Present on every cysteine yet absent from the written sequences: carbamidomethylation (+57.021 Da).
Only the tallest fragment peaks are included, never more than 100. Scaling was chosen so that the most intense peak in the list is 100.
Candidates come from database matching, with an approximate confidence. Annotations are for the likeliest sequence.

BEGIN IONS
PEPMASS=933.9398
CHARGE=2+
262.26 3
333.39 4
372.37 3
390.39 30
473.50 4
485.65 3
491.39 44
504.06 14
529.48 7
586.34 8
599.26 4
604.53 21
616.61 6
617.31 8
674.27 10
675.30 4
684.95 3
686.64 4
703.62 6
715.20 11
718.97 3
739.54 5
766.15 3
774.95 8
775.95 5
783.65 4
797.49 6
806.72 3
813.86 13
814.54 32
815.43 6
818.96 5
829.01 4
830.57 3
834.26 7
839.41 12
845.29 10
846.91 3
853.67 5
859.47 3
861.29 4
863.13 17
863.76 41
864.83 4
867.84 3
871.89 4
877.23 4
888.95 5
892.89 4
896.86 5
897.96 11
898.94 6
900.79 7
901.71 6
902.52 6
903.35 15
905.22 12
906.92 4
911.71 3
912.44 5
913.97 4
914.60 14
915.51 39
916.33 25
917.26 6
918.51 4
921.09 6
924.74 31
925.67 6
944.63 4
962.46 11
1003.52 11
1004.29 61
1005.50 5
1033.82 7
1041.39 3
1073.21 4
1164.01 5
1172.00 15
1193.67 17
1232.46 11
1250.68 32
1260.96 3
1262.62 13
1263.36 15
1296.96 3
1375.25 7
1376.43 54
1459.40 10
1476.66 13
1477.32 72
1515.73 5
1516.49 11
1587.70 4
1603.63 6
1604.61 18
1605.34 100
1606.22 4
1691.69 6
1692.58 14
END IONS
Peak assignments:
* 390.39 = y4
* 491.39 = y5
* 504.06 = b5
* 586.34 = y6-H2O
* 599.26 = b6-H2O
* 617.31 = b6
* 674.27 = b7
* 675.30 = b7 iso1
* 834.26 = b8
* 845.29 = y8-H2O
* 863.13 = y8
* 877.23 = a9
* 905.22 = b9
* 924.74 = p-H2O²⁺
* 962.46 = y9
* 1004.29 = b10
* 1193.67 = y11
* 1232.46 = y12-H2O
* 1250.68 = y12
* 1263.36 = b12
* 1376.43 = b13
* 1459.40 = b14-H2O
* 1477.32 = b14
* 1516.49 = b15-H2O
* 1587.70 = b16-H2O
* 1605.34 = b16
* 1606.22 = b16 iso1
* 1692.58 = b17
ID: MEADGLGCAVCVLTGASR [0.99]
PTMs: only the fixed ones
Calculated mass: 1865.8434 Da
Share of listed intensity explained: 52%
Bond coverage: 11 of 17
Protein match: Sepiapterin reductase (Spr, Q64105)
Organism: Mus musculus
Order taken from the database: M1-G5, C11-V12, G15-A16

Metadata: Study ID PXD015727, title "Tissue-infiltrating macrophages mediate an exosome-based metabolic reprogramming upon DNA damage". The sample was taken from Mus musculus. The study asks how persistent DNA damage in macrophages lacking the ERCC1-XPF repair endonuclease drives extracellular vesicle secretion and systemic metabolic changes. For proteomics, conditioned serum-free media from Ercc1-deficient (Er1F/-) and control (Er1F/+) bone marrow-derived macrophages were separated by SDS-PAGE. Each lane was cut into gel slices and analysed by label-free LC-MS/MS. Recorded for this sample: run type: fraction series; material: bone marrow-derived macrophage conditioned medium; medium: serum-free medium; time: 24 hours culture; extract: SDS-PAGE gel slices, in-gel trypsin digest. Proteolysis was carried out with trypsin. Instrument | LTQ Orbitrap. MS2 resolution: low (0.5 m/z tolerance).